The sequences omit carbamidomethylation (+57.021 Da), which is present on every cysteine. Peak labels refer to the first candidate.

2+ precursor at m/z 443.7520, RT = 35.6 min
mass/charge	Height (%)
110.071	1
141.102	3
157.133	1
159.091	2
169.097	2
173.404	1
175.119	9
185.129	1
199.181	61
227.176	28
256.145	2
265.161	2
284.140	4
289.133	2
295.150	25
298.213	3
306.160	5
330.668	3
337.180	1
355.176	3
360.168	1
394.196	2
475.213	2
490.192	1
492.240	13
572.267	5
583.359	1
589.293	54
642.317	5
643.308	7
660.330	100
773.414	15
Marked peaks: 175.119 = y1, 306.160 = y2, 492.240 = y3, 589.293 = y4, 295.150 = y4^2, 660.330 = y5, 330.668 = y5^2, 773.414 = y6, 227.176 = b2, 298.213 = b3, 289.133 = y2-NH3, 475.213 = y3-NH3, 572.267 = y4-NH3, 643.308 = y5-NH3, 199.181 = a2, 141.102 = internal AP-CO, 157.133 = internal IA-CO, 169.097 = internal AP, 185.129 = internal IA, 256.145 = internal PW-CO, 284.140 = internal PW, 355.176 = internal APW, 159.091 = imm(W)
Match: LIAPWMR
Confidence in the match: 99%
Mods: none
Molecular formula: C42H67N11O8S
Calculated monoisotopic mass: 885.4895 Da
Precursor mass error: -0.0 ppm
Protein: AI-2 transport protein TqsA (tqsA, A0A0D8FUB6)
Residues: 342-348
Protein's organism: Ferrimicrobium acidiphilum
Measured neutral mass: 885.489 Da
Residues the ladder does not order: none

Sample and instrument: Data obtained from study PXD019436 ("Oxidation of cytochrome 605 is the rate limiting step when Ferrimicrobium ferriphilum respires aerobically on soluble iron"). organism=Ferrimicrobium acidiphilum DSM 19497. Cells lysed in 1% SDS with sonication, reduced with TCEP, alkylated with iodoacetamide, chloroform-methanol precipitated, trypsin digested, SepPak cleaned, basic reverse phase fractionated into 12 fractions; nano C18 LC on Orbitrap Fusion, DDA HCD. Recorded for this sample: strain: DSM 19497; material: cells. Digestion was done with trypsin. These are HCD spectra acquired on Orbitrap Fusion.